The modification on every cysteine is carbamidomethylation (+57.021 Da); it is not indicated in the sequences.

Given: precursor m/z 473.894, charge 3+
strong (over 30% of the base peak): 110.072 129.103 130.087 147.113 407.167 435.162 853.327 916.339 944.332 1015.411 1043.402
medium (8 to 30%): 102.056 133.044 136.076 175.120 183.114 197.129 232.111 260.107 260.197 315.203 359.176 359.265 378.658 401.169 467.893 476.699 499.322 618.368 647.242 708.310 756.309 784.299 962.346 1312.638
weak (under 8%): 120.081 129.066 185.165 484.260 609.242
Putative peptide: EGEHPDHCVVIK [high, 99%]
Modified residues: only the fixed ones
Molecular formula: C60H94N18O20S
Calculated monoisotopic mass: 1418.6612 Da
Bond coverage: 6 of 11
Assigned peaks: 102.06 = a1 | 110.07 = immonium H | 129.10 = y1-H2O | 130.09 = y1-NH3 | 133.04 = immonium C(cam) | 147.11 = y1 | 232.11 = internal CV-CO | 260.11 = internal CV | 260.20 = y2 | 359.18 = internal CVV | 359.27 = y3 | 435.16 = b4-H2O | 467.89 = prec-H2O+++ | 484.26 = y8++ | 618.37 = y5 | 647.24 = b6-H2O | 784.30 = b7-H2O | 944.33 = b8-H2O | 962.35 = b8 | 1043.40 = b9-H2O

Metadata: Taxonomy: Verticillium dahliae JR2. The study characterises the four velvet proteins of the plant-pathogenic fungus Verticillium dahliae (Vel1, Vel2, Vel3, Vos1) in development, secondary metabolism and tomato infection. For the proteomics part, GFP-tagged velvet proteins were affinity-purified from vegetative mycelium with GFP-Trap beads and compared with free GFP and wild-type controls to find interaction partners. Conditions of this sample: strain: JR2; material: mycelium; medium: potato dextrose medium; time: 72 h growth; extract: GFP-Trap affinity pull-down. The peptides come from proteins digested with trypsin. Run on Q Exactive HF. Where isotope peaks gave a fragment's charge, it was converted to its singly charged m/z.